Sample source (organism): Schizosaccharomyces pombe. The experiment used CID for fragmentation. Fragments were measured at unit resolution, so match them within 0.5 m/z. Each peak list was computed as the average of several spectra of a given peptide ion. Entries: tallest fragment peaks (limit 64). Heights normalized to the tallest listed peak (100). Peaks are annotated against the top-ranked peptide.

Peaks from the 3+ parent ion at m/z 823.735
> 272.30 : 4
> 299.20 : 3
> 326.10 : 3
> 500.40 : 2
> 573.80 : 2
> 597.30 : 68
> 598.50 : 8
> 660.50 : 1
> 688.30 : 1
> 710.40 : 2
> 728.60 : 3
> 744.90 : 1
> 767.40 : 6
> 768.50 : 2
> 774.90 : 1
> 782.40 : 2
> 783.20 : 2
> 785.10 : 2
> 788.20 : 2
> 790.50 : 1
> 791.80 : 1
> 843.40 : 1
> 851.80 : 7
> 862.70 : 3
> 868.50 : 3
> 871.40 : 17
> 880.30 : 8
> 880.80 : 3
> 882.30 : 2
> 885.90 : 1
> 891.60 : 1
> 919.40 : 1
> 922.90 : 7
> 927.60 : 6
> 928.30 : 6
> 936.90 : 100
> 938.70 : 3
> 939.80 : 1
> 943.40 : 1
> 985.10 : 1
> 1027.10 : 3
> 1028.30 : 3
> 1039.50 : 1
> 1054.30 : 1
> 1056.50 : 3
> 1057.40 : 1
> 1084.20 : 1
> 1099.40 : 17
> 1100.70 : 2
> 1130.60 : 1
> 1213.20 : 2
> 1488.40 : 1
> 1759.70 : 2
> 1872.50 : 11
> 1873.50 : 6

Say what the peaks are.
936.90 is b17^2, 597.30 is y5, 1099.40 is b20^2, 871.40 is b16-H2O^2, 1872.50 is b17, 880.30 is b16^2, 851.80 is b15^2, 1873.50 is b17 isotope, 767.40 is y7, 272.30 is y2, 1056.50 is a10, 299.20 is y5^2, 868.50 is y8, 500.40 is y4, 710.40 is y6, 768.50 is y7 isotope

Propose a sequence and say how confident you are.
VNC[Carbamidomethyl]AENEPLGEFQLTGIPPMPR (99%)

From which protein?
Ribosome-associated molecular chaperone sks2 (sks2, Q10284), residues 451 to 472.